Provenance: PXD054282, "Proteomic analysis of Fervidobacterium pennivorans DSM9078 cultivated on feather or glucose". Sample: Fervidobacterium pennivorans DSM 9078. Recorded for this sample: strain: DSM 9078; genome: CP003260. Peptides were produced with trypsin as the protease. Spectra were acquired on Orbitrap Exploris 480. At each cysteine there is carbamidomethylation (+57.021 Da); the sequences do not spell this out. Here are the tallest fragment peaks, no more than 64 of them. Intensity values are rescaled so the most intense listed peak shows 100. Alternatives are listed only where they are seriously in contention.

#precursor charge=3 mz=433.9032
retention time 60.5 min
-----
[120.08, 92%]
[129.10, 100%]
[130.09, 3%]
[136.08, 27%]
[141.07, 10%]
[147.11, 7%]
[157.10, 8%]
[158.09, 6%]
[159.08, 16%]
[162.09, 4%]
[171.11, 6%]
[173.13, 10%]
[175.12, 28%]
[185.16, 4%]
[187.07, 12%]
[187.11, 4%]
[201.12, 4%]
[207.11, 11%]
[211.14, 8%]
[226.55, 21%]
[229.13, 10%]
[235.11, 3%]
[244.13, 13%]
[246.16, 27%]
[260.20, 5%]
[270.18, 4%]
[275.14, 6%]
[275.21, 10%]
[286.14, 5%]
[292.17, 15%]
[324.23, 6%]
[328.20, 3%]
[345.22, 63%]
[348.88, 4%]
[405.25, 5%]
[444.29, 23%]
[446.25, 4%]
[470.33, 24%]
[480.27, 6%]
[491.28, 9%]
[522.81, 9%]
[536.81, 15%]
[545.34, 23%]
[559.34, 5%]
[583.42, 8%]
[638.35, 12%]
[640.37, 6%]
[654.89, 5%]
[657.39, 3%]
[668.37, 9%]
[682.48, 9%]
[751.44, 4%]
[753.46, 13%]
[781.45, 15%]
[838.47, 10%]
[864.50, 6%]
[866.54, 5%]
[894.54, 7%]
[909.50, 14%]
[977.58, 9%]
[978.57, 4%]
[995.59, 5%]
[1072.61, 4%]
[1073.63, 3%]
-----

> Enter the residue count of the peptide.
Peptide length = 12 residues.

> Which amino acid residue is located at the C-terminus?
Lysine, i.e. K.

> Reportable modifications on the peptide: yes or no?
Modifications to report: none.

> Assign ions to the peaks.
y1 +K 147.11
y2 +K 275.21
y4 +TD 491.28
y5 +F 638.35
y6 +L 751.44
y7 +S 838.47
y8 +A 909.50
b2 +FS 235.11
y1-H2O 129.10
y1-NH3 130.09
y3-NH3++ 187.11
y8-H2O++ 446.25
a2 207.11
int SGV 244.13
immonium F 120.08

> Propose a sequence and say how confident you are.
FSGVASLFTDKK [very high, 99%]
Apparently also in the isolation window: GEVIPLIK/2 at m/z 434.78, with b2 187.07, y2 260.20, b3 286.14, y4 470.33, y5 583.42, y6 682.48